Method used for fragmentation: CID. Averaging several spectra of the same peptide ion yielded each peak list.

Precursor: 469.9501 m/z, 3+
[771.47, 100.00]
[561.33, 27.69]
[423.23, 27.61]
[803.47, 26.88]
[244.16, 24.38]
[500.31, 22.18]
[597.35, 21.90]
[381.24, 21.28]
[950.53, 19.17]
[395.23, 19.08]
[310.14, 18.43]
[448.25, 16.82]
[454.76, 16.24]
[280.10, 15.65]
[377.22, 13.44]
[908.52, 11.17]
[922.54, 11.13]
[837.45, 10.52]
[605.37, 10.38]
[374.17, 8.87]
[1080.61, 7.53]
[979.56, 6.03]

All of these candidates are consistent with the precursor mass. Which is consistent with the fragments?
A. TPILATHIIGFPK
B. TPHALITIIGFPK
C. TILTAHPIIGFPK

C. Totals of matched b and y ions: 5 for A, 4 for B and 9 for C.

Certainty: confident, 99%
Peak annotations: 244.16 y2+ | 310.14 internal TAH | 381.24 internal PIIG | 423.23 internal LTAH | 448.25 y4+ | 454.76 y8++ | 561.33 y5+ | 597.35 y11++ | 771.47 y7+ | 908.52 y8+ | 979.56 y9+ | 1080.61 y10+